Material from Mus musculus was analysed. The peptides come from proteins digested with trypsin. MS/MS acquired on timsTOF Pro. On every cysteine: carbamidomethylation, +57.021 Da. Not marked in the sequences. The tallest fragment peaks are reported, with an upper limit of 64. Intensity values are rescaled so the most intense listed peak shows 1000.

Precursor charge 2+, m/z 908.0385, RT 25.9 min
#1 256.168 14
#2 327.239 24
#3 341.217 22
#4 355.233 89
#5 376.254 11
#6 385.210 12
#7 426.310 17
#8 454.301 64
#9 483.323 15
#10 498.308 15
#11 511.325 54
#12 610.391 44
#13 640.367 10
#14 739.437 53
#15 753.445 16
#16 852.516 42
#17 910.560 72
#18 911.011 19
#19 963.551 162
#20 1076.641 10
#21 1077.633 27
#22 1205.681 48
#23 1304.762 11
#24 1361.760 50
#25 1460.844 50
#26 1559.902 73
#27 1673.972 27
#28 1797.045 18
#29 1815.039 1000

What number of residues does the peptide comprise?
Peptide length = 17 residues.

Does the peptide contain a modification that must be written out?
Nope.

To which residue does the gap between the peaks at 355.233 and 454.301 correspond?
The distance between the peaks is 99.068, which fits the residue mass of valine (V), 99.068.

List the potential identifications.
AAIVVGVELPVYDITKK (very high)

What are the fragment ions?
256.17 (b3), 327.24 (a4), 355.23 (b4), 376.25 (y3), 385.21 (internal VGVE), 426.31 (a5), 454.30 (b5), 511.33 (b6), 610.39 (b7), 739.44 (b8), 852.52 (b9), 963.55 (y8), 1076.64 (y9), 1205.68 (y10), 1304.76 (y11), 1361.76 (y12), 1460.84 (y13), 1559.90 (y14)

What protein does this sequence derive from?
Kidney mitochondrial carrier protein 1 (Slc25a30, Q9CR58), residues 172 to 188; number of other genes with the same peptide: 1.

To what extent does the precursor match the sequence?
The expected m/z is 908.0349, making the error +3.9 ppm.

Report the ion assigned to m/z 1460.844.
The ion observed at m/z 1460.844 is y13. It represents the last 13 residues (VGVELPVYDITKK), charge 1+.